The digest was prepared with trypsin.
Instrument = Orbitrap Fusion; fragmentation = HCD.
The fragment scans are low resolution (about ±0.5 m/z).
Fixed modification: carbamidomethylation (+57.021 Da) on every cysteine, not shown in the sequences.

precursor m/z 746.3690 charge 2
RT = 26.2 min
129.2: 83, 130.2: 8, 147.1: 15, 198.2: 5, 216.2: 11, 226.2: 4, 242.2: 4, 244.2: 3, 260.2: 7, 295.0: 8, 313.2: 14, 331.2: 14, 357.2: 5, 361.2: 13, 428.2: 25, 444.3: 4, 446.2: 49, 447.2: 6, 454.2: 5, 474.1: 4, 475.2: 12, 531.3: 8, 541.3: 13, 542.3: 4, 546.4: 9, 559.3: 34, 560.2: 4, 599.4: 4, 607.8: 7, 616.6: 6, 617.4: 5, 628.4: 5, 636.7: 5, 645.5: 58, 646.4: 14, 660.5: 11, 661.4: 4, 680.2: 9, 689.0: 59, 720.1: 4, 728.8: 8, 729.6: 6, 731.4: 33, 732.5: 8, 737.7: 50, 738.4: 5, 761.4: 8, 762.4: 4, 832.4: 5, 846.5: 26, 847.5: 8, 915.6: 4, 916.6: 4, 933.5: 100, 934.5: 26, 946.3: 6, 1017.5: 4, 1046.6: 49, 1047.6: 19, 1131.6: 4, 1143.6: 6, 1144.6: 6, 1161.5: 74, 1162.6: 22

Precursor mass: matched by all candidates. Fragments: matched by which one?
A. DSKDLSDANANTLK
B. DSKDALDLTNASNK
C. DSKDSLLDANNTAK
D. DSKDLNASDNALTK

Answer: A
Count the b and y ions that match: 24 for A, 9 for B, 9 for C and 15 for D.

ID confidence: high, 99%
Peak annotations: y9 at 933.5, y1-H2O at 129.2, y11 at 1161.5, y13²⁺ at 689.0, y12²⁺ at 645.5, p-H2O²⁺ at 737.7, y10 at 1046.6, b4 at 446.2, b5 at 559.3, y7 at 731.4, y9 13C at 934.5, y8 at 846.5, b4-H2O at 428.2, y11 13C at 1162.6, y10 13C at 1047.6, y1 at 147.1, b3-H2O at 313.2, b3 at 331.2, b6 at 646.4, b5-H2O at 541.3, y3 at 361.2, y4 at 475.2, y6 at 660.5, y5 at 546.4, a5 at 531.3, y8 13C at 847.5, b7 at 761.4, y7 13C at 732.5, y2 at 260.2, y11-H2O at 1143.6, b9 at 946.3, b4 13C at 447.2, b6-H2O at 628.4, b8 at 832.4, b11 at 1131.6, b5 13C at 560.2, y9-NH3 at 916.6, b7 13C at 762.4, y6 13C at 661.4, y9-H2O at 915.6, b10 at 1017.5, y2-H2O at 242.2